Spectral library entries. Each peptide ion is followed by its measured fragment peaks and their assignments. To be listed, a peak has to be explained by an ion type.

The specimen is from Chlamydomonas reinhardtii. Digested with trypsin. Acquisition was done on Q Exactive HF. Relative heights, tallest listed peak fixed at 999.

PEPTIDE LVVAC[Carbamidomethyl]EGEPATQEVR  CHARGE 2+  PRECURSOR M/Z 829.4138
175.1191[39] "y1",
185.1649[39] "a2",
213.1589[72] "b2",
312.2280[38] "b3",
783.3908[197] "y7-NH3",
800.4248[999] "y7",
929.4709[106] "y8",
986.4870[624] "y9",
1115.5312[284] "y10",
1275.5518[424] "y11",
1346.5990[738] "y12"
Confidence: 0.99

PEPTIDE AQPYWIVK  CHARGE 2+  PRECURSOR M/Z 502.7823
129.1023[117] "y1-H2O",
136.0756[101] "imm Y",
147.1127[101] "y1",
200.1031[153] "b2",
246.1817[65] "y2",
359.2632[99] "y3",
403.2336[79] "y6^2",
447.2018[999] "int(PYW)",
545.3459[182] "y4",
560.2869[685] "int(PYWI)",
659.3535[274] "int(PYWIV)",
708.4056[185] "y5",
805.4537[939] "y6"
Confidence: 0.99